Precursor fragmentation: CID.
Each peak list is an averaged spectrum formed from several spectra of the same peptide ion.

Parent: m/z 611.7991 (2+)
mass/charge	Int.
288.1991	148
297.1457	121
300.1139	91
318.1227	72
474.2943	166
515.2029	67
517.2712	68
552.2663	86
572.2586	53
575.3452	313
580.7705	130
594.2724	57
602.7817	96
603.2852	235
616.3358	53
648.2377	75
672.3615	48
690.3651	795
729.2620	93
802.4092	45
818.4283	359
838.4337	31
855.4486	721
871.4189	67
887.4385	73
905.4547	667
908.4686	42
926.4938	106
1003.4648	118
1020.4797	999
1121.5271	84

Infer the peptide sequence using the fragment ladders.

Precursor at m/z 611.7991 and 2+, hence neutral mass 1221.584 Da.

y-ion ladder, read starting at the C-terminus, from H2O plus a proton (19.018):
y2 288.1991: +269.1813 = maybe L/I + R; order not shown
y 474.2943: +186.0952 = maybe W, or S + V; order not shown
y 575.3452: +101.0509 = T
y 690.3651: +115.0199 = D
y 818.4283: +128.0632 = Q
y 905.4547: +87.0264 = S
y 1020.4797: +115.0250 = D
y 1121.5271: +101.0474 = T
From the final y ion to the whole peptide (MH+): 101.06 = T

b series, reading in from the N-terminus, initial value a proton (1.007):
b 318.1227: +317.1154 = maybe M + W; order not shown
b 648.2377: +330.1150 = a gap, left open

Combined: TTDSQDT[186.0952 Da][269.1813 Da]. These steps give only the mass of each gap.

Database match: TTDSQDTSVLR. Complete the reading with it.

186.0952: SV, 186.100 by calculation
269.1813: LR, 269.185 by calculation
Calculated mass 1221.584 Da; observed 1221.584 Da.

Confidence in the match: high
Annotation:
288.1991	y2
300.1139	b3-H2O
318.1227	b3
474.2943	y4
515.2029	b5-H2O
552.2663	y10-H2O 2+
575.3452	y5
602.7817	precursor-H2O 2+
603.2852	precursor-NH3 2+
648.2377	b6
672.3615	y6-H2O
690.3651	y6
818.4283	y7
887.4385	y8-H2O
905.4547	y8
1003.4648	y9-NH3
1020.4797	y9
1121.5271	y10